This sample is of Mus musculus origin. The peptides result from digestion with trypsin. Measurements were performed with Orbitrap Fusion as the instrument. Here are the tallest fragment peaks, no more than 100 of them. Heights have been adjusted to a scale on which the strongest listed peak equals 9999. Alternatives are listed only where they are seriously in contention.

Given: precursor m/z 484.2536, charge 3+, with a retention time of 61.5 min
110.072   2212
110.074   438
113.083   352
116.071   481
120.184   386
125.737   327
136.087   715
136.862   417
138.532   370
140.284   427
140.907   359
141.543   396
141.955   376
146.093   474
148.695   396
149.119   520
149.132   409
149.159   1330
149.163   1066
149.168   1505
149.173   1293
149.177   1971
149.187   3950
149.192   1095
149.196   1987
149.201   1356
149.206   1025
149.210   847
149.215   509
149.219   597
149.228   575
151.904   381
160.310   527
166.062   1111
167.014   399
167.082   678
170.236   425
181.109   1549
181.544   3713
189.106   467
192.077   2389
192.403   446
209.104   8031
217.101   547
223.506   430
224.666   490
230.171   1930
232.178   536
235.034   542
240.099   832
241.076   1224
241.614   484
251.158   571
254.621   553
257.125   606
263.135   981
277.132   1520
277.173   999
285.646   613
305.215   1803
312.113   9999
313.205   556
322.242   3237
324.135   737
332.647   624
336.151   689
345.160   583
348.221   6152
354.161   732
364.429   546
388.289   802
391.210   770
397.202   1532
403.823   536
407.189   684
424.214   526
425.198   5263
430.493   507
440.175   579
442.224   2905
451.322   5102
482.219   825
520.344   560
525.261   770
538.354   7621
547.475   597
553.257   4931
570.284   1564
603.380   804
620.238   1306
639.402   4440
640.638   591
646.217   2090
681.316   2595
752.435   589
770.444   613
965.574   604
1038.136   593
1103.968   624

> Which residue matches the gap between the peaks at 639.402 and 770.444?
With a residue mass of 131.040, methionine (M) matches the gap of 131.042.

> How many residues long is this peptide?
10 residues.

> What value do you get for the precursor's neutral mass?
1449.739 Da, from (m/z − 1.00728) × 3.

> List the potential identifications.
1. AHCIQQMTSK[TMTpro] (firm, 99%)

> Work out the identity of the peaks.
110.072: Imm-H, 181.109: a2, 189.106: int CI-CO, 209.104: b2, 217.101: int CI, 241.076: int HC, 257.125: int QQ, 277.132: b5 2+, 305.215: tag ion, 312.113: b3, 332.647: b6-NH3 2+, 345.160: int CIQ, 354.161: int HCI, 397.202: a4, 407.189: b4-H2O, 425.198: b4, 451.322: y1, 482.219: int HCIQ, 520.344: y2-H2O, 525.261: a5, 538.354: y2, 553.257: b5, 639.402: y3, 681.316: b6, 752.435: y4-H2O, 770.444: y4

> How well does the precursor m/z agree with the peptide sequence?
Calc. m/z 484.2537, error -0.2 ppm.

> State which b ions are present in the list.
b2, b3, b4, b5 and b6.

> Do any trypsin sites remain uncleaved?
Count: 0.

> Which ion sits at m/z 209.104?
The ion at m/z 209.104 is b2, corresponding to the first 2 residues (AH), charge 1+.